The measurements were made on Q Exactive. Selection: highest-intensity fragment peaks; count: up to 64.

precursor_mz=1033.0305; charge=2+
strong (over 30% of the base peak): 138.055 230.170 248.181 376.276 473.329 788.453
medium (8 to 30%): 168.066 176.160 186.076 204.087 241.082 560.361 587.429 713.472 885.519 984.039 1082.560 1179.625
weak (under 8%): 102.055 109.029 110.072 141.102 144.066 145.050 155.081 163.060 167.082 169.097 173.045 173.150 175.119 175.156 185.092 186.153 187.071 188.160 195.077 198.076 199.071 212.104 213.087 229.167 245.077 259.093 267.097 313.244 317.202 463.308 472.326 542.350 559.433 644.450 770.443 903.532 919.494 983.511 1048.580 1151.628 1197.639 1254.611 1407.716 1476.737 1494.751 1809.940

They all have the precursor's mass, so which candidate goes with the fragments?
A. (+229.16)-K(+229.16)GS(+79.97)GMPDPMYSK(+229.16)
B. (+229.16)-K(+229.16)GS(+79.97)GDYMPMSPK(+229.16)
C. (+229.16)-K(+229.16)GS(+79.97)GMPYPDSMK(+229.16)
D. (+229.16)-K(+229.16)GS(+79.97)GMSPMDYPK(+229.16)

The answer is (+229.16)-K(+229.16)GS(+79.97)GDYMPMSPK(+229.16), option B.

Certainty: very strong, 99%
Fragment assignments:
376.28: y1
473.33: y2
560.36: y3
788.45: y5
919.49: y6
1082.56: y7
1254.61: y9
587.43: b1
644.45: b2
542.35: y3-H2O
770.44: y5-H2O
713.47: b3-H3PO4
885.52: b5-H3PO4
1048.58: b6-H3PO4
1179.63: b7-H3PO4
1407.72: b9-H3PO4
1494.75: b10-H3PO4
559.43: a1
984.04: precursor-H3PO4²⁺
167.08: int(SP-H2O)
185.09: int(SP)
230.17: whole tag